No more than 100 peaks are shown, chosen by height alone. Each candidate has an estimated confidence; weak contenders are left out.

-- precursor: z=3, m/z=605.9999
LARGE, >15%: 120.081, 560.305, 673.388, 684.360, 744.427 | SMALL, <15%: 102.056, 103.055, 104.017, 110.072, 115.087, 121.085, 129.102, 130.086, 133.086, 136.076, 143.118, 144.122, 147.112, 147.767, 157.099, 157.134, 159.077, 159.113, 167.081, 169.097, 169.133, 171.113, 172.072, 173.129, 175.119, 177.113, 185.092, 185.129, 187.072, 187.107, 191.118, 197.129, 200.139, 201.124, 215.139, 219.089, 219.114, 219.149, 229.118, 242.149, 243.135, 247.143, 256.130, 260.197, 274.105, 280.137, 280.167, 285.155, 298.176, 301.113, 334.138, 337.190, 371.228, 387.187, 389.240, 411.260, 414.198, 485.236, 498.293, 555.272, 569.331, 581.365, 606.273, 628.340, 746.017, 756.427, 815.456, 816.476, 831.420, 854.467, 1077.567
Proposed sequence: VAPSILSADFAALGNEIK (0.99)
Calculated mass: 1814.9778 Da | Precursor error: +0.0 ppm | Share of listed intensity explained: 77% | Organism: Bacillus subtilis | Observed mass: 1814.978 Da
Peak labels:
120.081: imm. F
560.305: y5
744.427: y7
673.388: y6
301.113: int. GNE
143.118: a2
171.113: b2
260.197: y2
147.112: y1
298.176: int. PSI
280.167: int. PSI-18
129.102: y1-18
130.086: y1-17
411.260: int. PSIL
121.085: imm. F M+1
815.456: y8
414.198: int. LGNE
219.114: int. FA
185.092: int. PS
157.134: int. AL-28
201.124: int. SI
274.105: int. SAD
334.138: int. ADF
167.081: int. PS-18
173.129: int. SI-28
185.129: int. AL
172.072: int. GN
191.118: int. FA-28
102.056: imm. E
387.187: int. LSAD
337.190: b4-18
371.228: y3-18
256.130: int. APS
389.240: y3
159.077: int. SA
144.122: a2 M+1
1077.567: y10
187.072: int. AD
243.135: int. EI
242.149: int. ALG
581.365: b6
498.293: int. PSILS
169.097: int. AP
854.467: b9
215.139: int. EI-28
157.099: int. PS-28
569.331: int. PSILSA
285.155: int. LGN

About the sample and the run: The sample analysed here came from Bacillus subtilis subsp. subtilis str. 168. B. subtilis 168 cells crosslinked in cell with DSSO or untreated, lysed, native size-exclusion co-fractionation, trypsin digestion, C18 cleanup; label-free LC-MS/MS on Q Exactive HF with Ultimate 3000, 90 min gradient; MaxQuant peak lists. Conditions of this sample: strain: 168. Peptides were produced with trypsin as the protease.